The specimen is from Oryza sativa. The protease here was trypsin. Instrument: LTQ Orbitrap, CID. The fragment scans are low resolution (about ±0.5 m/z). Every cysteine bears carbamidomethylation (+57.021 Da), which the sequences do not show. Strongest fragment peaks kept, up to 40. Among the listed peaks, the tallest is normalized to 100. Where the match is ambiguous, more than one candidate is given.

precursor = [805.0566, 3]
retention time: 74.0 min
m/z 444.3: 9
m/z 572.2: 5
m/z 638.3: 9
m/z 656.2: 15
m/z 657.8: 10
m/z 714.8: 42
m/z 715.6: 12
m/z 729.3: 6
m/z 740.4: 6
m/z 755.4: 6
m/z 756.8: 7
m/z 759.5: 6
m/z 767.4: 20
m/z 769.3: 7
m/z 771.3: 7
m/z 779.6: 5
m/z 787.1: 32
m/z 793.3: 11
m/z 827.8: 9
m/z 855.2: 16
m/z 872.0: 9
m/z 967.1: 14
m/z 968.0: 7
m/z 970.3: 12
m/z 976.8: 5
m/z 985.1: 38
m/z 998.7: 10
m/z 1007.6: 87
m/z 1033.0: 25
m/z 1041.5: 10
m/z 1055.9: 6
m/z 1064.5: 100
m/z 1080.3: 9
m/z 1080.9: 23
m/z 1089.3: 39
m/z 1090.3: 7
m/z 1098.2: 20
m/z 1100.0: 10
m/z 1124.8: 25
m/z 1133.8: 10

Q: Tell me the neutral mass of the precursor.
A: With 1.00728 as the proton mass, (m/z − 1.00728) × 3 = 2412.148 Da.

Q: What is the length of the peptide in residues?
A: Residues: 23.

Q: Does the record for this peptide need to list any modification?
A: Yes. To report: acetylation on the N-terminus.

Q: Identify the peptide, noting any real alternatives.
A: [Acetyl]-ATANPFDLLGGDDNDDPAQLLAK
Estimated confidence: high, 99%

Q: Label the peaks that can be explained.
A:
  444.3 y4+
  572.2 y5+
  656.2 b13-H2O++
  657.8 y12++
  714.8 y14++
  740.4 y7+
  779.6 b15++
  827.8 y16++
  855.2 y8+
  872.0 b8+
  967.1 b9-H2O+
  968.0 b9-H2O+ 13C
  970.3 y9+
  985.1 b19++ or b9+
  1007.6 y19++
  1033.0 b20-H2O++
  1041.5 b20++
  1064.5 y20++
  1089.3 b21-H2O++
  1098.2 b21++
  1100.0 y21++
  1124.8 b22-H2O++
  1133.8 b22++